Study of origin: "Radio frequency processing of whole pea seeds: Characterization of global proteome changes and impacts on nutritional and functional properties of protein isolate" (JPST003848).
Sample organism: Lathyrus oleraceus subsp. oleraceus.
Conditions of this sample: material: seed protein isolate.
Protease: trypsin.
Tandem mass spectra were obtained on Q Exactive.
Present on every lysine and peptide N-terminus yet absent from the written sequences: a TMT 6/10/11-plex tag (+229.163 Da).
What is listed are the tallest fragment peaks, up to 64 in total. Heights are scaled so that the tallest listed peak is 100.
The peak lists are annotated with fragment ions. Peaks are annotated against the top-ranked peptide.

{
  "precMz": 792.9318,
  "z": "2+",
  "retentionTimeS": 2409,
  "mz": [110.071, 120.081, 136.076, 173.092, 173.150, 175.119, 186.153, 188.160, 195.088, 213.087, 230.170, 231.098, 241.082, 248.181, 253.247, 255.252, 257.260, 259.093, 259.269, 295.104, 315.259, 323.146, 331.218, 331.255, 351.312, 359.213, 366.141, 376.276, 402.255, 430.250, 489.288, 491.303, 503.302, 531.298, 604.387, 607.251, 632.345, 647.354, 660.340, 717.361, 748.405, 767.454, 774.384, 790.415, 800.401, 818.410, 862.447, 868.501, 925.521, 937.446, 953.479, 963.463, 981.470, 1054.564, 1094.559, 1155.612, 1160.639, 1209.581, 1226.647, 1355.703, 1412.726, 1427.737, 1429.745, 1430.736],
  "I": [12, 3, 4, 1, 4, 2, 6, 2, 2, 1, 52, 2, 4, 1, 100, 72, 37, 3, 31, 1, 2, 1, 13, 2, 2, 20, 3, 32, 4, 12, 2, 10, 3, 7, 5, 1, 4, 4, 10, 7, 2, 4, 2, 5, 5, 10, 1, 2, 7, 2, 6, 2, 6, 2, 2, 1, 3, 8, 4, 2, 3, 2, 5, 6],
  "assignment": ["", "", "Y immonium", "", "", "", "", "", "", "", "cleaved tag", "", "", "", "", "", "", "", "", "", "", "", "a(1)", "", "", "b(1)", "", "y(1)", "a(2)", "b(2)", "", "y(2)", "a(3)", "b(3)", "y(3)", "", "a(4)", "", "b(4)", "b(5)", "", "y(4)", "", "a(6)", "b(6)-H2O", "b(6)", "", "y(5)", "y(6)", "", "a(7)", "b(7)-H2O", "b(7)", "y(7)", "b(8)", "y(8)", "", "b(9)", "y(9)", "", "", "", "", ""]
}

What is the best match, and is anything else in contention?
EATEGTYIDK (firm)

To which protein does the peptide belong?
Small ribosomal subunit protein uS17 (KIW84_041186, A0A9D4X9J8, Pisum sativum), residues 256 to 265.